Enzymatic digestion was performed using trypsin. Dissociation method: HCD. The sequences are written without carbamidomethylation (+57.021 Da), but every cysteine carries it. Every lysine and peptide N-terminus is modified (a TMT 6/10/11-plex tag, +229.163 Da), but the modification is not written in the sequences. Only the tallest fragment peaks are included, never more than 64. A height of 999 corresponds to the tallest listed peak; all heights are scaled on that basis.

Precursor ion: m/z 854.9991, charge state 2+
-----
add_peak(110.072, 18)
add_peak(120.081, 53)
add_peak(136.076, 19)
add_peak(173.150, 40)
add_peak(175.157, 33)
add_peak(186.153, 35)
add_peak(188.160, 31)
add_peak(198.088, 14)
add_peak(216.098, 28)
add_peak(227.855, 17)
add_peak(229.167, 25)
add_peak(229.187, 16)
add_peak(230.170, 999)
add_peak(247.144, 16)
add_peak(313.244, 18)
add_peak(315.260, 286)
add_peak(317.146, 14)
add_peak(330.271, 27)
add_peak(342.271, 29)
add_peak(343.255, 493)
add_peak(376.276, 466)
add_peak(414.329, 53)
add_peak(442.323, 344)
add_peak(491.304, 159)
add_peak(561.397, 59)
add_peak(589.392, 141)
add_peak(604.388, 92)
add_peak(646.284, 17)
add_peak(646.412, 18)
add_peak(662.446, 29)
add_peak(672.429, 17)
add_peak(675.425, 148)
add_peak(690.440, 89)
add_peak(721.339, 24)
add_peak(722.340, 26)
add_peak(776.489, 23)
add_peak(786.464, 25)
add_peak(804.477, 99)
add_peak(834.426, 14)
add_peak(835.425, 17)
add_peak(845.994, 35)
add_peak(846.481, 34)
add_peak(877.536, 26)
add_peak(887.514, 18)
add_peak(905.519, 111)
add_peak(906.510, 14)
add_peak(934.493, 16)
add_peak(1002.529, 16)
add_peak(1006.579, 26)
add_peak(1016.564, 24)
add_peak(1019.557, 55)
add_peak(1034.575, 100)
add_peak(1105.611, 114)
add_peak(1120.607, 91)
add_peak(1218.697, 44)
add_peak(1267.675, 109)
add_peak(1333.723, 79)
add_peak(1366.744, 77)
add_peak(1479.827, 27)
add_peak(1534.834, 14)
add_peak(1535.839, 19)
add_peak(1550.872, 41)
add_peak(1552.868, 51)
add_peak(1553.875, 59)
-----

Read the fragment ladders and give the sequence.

The 2+ precursor at m/z 854.9991 corresponds to a neutral mass of 1707.984 Da.

The y-ion series, read from the C-terminus, with a start of 19.018 (water plus a proton):
y1 376.276: +357.258 = K(+229.16)
y2 491.304: +115.028 = D
y3 604.388: +113.084 = L/I
y4 675.425: +71.037 = A
y 1019.557: +344.132 = an unassigned stretch
y 1120.607: +101.050 = T
y 1267.675: +147.068 = F
y 1366.744: +99.069 = V
Delta (MH+ - last y): 342.25 = L/I with the terminal +229.16

Start at 1.007 (a proton) and follow the b series from the N-terminus:
b1 343.255: +342.248 = L/I with the terminal +229.16
b2 442.323: +99.068 = V
b3 589.392: +147.069 = F
b4 690.440: +101.048 = T
b5 804.477: +114.037 = N
b7 1034.575: +230.098 = a gap (could be E + T, or M + V, in either order)
b8 1105.611: +71.036 = A
b9 1218.697: +113.086 = L/I
b10 1333.723: +115.026 = D
MH+ minus water minus the last b ion: 357.26 = K(+229.16)

The steps fix LVFTN{230.098}ALDK, where a mass stands for residues that they leave open. Leu and Ile weigh the same, so both are written L.

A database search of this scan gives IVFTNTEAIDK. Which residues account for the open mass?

230.098 = TE (calculated 230.090)
Its calculated mass is 1707.981 Da, and the precursor gives 1707.984.

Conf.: confident
Peak labels: 376.276 [y1 +K]; 491.304 [y2 +D]; 604.388 [y3 +I]; 675.425 [y4 +A]; 1019.557 [y7 +NTE]; 1120.607 [y8 +T]; 1267.675 [y9 +F]; 1366.744 [y10 +V]; 343.255 [b1 +I]; 442.323 [b2 +V]; 589.392 [b3 +F]; 690.440 [b4 +T]; 804.477 [b5 +N]; 1034.575 [b7 +TE]; 1105.611 [b8 +A]; 1218.697 [b9 +I]; 1333.723 [b10 +D]; 1002.529 [y7-NH3]; 672.429 [b4-H2O]; 887.514 [b6-H2O]; 1016.564 [b7-H2O]; 315.260 [a1]; 414.329 [a2]; 561.397 [a3]; 662.446 [a4]; 776.489 [a5]; 1006.579 [a7]; 845.994 [prec-H2O 2+]; 846.481 [prec-NH3 2+]; 198.088 [int. TN-H2O]; 216.098 [int. TN]; 247.144 [int. VF]; 317.146 [int. TNT]; 120.081 [imm F]; 230.170 [cleaved tag]